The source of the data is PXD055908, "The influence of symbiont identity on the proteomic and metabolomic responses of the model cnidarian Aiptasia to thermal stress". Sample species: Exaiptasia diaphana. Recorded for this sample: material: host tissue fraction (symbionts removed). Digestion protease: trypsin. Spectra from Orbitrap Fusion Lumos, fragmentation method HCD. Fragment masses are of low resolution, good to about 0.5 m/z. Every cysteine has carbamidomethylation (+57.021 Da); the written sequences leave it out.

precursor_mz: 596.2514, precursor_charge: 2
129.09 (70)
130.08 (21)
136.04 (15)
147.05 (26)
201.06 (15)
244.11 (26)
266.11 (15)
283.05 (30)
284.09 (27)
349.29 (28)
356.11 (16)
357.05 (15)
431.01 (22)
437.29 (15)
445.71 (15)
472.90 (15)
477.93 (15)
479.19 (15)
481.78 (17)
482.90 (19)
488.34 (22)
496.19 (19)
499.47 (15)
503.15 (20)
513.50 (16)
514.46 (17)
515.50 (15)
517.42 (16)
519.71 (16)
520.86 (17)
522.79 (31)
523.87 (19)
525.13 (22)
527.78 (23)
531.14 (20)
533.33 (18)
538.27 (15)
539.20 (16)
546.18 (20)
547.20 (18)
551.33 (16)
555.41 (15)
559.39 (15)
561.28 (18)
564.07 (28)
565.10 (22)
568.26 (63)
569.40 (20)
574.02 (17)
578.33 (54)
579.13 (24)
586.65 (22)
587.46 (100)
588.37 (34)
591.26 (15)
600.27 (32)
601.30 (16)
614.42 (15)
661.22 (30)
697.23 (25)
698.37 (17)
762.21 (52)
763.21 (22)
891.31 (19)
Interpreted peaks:
* 147.05 = y1 +K
* 546.18 = y4 +DFH
* 661.22 = y5 +D
* 762.21 = y6 +T
* 891.31 = y7 +E
* 531.14 = b5
* 129.09 = y1-H2O
* 266.11 = y2-H2O
* 283.05 = b3-H2O
* 503.15 = y8(2+) or a5
* 587.46 = prec-H2O(2+)
* 763.21 = y6 iso1
Candidate peptides:
1) EGNETDDFHK (almost certain, 99%)
Chemical formula: C49H70N14O21 | Calculated mass: 1190.4840 Da | Error: +3.6 ppm | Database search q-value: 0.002 | Measured neutral mass: 1190.488 Da